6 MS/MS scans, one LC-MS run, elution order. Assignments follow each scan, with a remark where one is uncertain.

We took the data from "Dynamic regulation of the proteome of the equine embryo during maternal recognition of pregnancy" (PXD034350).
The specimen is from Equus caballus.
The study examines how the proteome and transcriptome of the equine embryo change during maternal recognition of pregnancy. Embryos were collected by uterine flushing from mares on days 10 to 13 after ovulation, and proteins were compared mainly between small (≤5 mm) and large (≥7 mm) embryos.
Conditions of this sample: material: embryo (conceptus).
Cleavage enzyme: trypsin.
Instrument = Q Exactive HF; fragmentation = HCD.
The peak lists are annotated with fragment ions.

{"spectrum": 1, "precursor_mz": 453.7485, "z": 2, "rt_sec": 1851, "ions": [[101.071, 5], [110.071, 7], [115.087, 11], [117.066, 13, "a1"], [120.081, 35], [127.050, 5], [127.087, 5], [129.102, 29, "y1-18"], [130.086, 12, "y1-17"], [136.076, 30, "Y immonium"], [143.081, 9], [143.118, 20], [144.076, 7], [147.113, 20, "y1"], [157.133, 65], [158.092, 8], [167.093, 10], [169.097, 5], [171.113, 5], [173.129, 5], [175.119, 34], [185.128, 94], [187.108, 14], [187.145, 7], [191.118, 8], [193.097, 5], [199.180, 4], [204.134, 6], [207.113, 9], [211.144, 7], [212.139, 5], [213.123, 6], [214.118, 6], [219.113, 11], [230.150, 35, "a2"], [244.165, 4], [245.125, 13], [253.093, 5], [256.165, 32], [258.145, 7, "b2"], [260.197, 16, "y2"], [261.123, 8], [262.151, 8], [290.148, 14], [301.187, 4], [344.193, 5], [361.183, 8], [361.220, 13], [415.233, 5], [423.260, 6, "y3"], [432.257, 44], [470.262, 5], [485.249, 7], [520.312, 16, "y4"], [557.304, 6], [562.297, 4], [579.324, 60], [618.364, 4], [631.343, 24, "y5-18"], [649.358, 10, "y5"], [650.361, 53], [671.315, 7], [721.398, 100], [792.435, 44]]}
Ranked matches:
1) [+57.0215]-SIEPYLK | 70%

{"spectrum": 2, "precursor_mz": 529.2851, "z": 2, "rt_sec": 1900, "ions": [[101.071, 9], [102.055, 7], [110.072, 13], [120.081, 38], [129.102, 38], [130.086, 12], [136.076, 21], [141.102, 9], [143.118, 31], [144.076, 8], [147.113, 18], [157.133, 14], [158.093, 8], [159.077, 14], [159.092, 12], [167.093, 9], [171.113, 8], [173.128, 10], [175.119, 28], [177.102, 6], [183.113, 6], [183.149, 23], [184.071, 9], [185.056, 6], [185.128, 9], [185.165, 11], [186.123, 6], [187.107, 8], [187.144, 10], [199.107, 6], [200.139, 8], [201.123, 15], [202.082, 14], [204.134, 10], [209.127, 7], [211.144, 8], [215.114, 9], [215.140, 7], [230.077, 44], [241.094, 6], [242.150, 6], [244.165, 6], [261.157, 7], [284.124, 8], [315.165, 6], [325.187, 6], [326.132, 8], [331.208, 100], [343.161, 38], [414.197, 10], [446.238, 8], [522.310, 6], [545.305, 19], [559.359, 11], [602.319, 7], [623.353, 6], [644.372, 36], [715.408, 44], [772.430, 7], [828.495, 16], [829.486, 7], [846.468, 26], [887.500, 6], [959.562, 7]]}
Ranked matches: none found

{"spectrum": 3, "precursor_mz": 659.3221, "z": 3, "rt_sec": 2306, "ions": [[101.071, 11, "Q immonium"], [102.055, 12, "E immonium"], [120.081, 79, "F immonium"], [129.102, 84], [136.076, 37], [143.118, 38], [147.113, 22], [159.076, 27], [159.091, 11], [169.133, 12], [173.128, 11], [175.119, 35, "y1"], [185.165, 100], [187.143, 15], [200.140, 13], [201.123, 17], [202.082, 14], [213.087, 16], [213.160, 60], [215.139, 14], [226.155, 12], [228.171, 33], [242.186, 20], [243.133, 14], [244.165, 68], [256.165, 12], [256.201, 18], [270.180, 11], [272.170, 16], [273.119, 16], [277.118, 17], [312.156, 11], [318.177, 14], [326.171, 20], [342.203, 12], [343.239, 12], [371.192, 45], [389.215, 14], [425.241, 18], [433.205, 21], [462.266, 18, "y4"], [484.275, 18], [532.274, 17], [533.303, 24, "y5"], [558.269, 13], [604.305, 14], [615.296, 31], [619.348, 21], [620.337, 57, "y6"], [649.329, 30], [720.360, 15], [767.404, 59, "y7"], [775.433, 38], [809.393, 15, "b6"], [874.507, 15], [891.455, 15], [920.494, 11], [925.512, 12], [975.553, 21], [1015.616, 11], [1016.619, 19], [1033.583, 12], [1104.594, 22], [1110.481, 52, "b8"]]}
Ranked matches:
1) RFQETFED[+57.0215]VFSASSLR | 20%
2) RFQETFE[+57.0215]DVFSASSLR | 20%
These differ only in where the modification sits.

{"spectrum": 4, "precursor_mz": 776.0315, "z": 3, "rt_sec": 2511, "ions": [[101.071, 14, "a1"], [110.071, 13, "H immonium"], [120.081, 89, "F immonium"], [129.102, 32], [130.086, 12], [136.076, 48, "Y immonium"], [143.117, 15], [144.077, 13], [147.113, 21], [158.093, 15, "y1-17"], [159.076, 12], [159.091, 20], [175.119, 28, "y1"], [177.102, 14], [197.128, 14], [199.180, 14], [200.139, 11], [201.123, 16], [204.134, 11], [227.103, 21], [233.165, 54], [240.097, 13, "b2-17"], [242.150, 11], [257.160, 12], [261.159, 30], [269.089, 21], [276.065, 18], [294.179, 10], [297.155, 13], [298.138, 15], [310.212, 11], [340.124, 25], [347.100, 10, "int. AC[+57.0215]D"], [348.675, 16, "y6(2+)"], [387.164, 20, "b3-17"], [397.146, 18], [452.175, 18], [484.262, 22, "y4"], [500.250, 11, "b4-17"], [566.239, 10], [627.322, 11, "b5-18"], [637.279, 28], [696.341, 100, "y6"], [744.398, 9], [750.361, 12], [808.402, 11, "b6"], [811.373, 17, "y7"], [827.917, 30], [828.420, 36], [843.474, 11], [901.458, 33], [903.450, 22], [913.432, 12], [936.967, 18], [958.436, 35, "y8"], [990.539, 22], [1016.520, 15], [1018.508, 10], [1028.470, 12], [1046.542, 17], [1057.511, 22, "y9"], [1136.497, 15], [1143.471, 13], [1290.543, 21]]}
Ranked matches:
1) QQFLQYAC[+57.0215]DIVFDPDTAHR picked at isotope +2 | 90%

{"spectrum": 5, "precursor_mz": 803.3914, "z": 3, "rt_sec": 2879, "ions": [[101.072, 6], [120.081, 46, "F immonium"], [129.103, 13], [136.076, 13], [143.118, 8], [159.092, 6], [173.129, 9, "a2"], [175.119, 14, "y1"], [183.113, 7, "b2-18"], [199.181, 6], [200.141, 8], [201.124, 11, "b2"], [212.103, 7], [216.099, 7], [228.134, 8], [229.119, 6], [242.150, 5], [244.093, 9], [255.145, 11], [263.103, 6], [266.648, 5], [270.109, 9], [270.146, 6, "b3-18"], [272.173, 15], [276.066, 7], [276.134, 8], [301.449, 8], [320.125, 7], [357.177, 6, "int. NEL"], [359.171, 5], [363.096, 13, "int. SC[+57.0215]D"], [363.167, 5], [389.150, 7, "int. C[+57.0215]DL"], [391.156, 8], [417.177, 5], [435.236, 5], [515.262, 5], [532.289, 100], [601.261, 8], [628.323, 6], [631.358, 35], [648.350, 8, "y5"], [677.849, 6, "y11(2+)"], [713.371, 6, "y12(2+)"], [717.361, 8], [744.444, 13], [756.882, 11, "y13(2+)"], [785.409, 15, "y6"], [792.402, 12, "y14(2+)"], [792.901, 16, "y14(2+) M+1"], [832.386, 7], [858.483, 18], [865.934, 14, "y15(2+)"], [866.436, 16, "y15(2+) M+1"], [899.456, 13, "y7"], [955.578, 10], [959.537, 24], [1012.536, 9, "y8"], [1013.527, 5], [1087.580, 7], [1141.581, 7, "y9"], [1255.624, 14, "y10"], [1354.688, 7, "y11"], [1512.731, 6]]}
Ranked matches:
1) LSSC[+57.0215]DLFASAVNELNHC[+57.0215]LSLR picked at isotope +2 | 99%

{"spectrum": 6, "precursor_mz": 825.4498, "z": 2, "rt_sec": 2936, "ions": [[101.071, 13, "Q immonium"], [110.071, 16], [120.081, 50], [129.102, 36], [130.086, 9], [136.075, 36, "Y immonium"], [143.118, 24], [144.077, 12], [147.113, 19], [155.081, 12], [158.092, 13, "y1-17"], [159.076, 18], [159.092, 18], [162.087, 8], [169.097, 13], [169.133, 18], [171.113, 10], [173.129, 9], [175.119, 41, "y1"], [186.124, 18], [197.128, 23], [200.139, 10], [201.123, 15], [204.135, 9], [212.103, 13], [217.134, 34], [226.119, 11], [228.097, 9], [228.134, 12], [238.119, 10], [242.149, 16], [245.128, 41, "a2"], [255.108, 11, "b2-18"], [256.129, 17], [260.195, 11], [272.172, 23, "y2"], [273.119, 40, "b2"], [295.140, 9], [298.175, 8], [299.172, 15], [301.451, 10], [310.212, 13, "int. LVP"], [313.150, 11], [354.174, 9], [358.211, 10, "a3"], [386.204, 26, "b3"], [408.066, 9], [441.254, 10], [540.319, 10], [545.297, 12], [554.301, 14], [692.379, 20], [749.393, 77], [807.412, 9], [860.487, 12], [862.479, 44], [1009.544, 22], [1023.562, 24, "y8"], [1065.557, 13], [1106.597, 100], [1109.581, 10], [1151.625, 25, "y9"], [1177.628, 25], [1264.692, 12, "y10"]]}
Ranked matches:
1) [+57.0215]-SQLLQYVYNLVPR | 70%